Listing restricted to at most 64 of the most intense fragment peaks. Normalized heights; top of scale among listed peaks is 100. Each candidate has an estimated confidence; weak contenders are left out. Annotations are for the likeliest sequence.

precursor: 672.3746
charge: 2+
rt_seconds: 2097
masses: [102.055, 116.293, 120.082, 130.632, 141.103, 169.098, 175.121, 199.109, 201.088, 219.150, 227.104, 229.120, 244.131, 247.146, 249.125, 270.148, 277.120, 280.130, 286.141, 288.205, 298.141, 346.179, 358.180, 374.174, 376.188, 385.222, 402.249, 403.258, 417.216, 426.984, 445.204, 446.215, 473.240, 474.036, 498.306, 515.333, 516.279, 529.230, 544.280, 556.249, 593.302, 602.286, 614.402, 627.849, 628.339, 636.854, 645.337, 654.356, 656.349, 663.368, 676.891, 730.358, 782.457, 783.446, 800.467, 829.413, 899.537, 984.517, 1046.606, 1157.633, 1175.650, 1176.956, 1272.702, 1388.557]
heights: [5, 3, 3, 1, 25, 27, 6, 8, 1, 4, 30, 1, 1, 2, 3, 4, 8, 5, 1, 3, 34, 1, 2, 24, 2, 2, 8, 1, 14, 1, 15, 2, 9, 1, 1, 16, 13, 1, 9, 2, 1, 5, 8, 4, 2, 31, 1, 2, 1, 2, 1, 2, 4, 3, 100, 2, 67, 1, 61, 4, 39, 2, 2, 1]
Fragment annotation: 175.121 [y1 +R]; 288.205 [y2 +L]; 402.249 [y3 +N]; 515.333 [y4 +I]; 614.402 [y5 +V]; 800.467 [y7 +EG]; 899.537 [y8 +V]; 1046.606 [y9 +F]; 1175.650 [y10 +E]; 1272.702 [y11 +P]; 636.854 [y11^2]; 169.098 [b2 +AP]; 298.141 [b3 +E]; 544.280 [b5 +FV]; 829.413 [b8 +EGV]; 385.222 [y3-NH3]; 498.306 [y4-NH3]; 782.457 [y7-H2O]; 783.446 [y7-NH3]; 1157.633 [y10-H2O]; 627.849 [y11-H2O^2]; 628.339 [y11-NH3^2]; 280.130 [b3-H2O]; 141.103 [a2]; 270.148 [a3]; 663.368 [precursor-H2O^2]; 199.109 [internal PE-CO]; 219.150 [internal FV-CO]; 227.104 [internal PE]; 229.120 [internal VE]; 247.146 [internal FV]; 249.125 [internal EF-CO]; 277.120 [internal EF]; 286.141 [internal VEG]; 358.180 [internal EFV-H2O]; 374.174 [internal PEF]; 376.188 [internal EFV]; 473.240 [internal PEFV]; 602.286 [internal PEFVE]; 102.055 [Imm-E]; 120.082 [Imm-F]
Sequence: APEFVEGVINLR
Reliability: confident, 99%
Molecular formula: C61H98N16O18 | Calculated mass: 1342.7245 Da | Precursor error: +7.5 ppm | Bonds covered: 10 of 11 | From protein: Chemotaxis protein CheW (C3Y92_09935, A0A4P6HLF8) | Precursor neutral mass: 1342.735 Da

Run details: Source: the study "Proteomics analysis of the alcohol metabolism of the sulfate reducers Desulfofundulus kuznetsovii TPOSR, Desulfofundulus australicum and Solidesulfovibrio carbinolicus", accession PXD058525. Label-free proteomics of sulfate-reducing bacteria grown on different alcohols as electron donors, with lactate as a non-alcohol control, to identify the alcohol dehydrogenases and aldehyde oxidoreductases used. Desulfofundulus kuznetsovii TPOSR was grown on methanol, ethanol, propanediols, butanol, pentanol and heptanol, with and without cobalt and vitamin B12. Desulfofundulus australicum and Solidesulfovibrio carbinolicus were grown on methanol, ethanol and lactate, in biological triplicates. Mid-exponential cells pelleted, sonicated, reduced (DTT), urea-denatured, acrylamide-alkylated, protein aggregation capture on magnetic beads, on-bead trypsin digestion, C8 cleanup; label-free nLC-MS/MS on Orbitrap Exploris 480. Proteins were cut into peptides with trypsin. The mass spectrometer used was Orbitrap Exploris 480, with HCD as the fragmentation method.